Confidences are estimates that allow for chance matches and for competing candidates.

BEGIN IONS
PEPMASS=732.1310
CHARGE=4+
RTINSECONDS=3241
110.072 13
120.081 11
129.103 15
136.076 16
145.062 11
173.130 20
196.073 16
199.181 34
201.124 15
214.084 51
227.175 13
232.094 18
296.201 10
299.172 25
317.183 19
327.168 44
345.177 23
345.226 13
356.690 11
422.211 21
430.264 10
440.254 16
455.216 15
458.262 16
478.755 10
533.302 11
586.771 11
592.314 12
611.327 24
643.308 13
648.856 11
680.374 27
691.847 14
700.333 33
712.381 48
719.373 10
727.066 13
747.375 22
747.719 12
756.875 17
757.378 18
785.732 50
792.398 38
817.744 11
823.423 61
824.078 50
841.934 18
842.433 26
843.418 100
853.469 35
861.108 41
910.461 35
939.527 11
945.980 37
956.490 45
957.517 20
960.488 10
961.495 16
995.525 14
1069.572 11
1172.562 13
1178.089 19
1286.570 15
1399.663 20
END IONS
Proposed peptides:
1. GSSLLIDSYVAHVGDDINLIMTHELGR	0.99
Calculated mass: 2924.4702 Da
Error: +8.4 ppm
Matched intensity: 68%
Cleavages seen: 19 of 26
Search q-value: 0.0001
From protein: Fructose-1,6-bisphosphate aldolase/phosphatase (fbp, A0A1M6EZI1)
Identified fragments: immonium H 110.072, immonium Y 136.076, b2 145.062, internal SL-28 173.130, internal LL-28 199.181, internal SL 201.124, b3-18 214.084, internal LL 227.175, b3 232.094, a4 317.183, b4-18 327.168, b4 345.177, y3 345.226, y6^2+ 356.690, y7^2+ 422.211, a5 430.264, b5-18 440.254, b5 458.262, y8^2+ 478.755, y10^2+ 592.314, y5 611.327, y11^2+ 648.856, y6 712.381, y20^3+ 747.375, y21^3+ 785.732, y14^2+ 792.398, y22^3+ 823.423, y15^2+ 841.934, y15^2+ isotope 842.433, y7 843.418, b24^3+ 861.108, y16^2+ 910.461, y17^2+ 945.980, y8 956.490, y18^2+ 995.525, y9 1069.572, y21^2+ 1178.089

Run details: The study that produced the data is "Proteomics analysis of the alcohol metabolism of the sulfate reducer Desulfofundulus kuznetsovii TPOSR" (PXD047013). Taxonomy: Desulfofundulus sp. TPOSR. The sample: strain: TPOSR (DSM 110707); genome: GCF_011393055.1; material: cells; treatment: lactate (20 mM) as electron donor; time: mid-exponential phase. Enzyme used for proteolysis: trypsin. Instrument = Orbitrap Exploris 480; fragmentation = HCD.